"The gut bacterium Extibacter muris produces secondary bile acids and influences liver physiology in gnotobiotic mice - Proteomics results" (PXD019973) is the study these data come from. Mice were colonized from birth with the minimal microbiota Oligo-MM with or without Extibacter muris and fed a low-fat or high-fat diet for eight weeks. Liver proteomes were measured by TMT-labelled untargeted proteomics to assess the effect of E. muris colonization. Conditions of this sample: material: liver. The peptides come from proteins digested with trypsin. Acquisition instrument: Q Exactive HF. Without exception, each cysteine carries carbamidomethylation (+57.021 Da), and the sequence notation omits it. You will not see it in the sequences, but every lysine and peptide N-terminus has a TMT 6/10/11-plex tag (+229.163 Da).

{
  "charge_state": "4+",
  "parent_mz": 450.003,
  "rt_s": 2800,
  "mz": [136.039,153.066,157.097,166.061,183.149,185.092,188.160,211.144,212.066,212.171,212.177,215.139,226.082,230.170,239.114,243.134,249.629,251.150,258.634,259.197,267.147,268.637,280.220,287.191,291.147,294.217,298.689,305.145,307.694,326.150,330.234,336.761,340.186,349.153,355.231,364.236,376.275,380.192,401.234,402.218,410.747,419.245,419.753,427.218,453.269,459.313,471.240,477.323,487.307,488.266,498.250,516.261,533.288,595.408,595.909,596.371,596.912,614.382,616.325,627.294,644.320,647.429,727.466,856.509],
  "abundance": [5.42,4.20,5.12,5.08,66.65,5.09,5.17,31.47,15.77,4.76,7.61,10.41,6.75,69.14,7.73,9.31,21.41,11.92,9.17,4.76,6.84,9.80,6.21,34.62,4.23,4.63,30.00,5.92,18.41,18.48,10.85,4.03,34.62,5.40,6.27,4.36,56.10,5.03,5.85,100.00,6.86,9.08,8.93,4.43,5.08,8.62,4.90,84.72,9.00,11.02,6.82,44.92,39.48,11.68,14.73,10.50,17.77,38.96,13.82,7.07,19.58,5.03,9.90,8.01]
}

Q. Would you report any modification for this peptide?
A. No modifications to list.

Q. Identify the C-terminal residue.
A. Lysine, written K.

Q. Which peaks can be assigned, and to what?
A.
376.275 y1
477.323 y2
614.382 y3
307.694 y3²⁺
727.466 y4
364.236 y4²⁺
856.509 y5
287.191 b1
402.218 b2
516.261 b3
644.320 b4
459.313 y2-H2O
596.371 y3-H2O
298.689 y3-H2O²⁺
355.231 y4-H2O²⁺
419.753 y5-H2O²⁺
498.250 b3-H2O
627.294 b4-NH3
259.197 a1
488.266 a3
616.325 a4
157.097 internal SP-CO
183.149 internal PI-CO
185.092 internal SP
211.144 internal PI
215.139 internal IE-CO
239.114 internal HT
243.134 internal IE
251.150 internal LH
340.186 internal PIE
380.192 internal ELH
427.218 internal SPIE
453.269 internal PIEL
230.170 cleaved tag

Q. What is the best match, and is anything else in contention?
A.
1) GDNQSPIELHTK | 0.99

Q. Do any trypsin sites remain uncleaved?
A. None present.

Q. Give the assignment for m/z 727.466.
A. What appears at m/z 727.466 is y4, namely the last 4 residues (LHTK), charge 1+.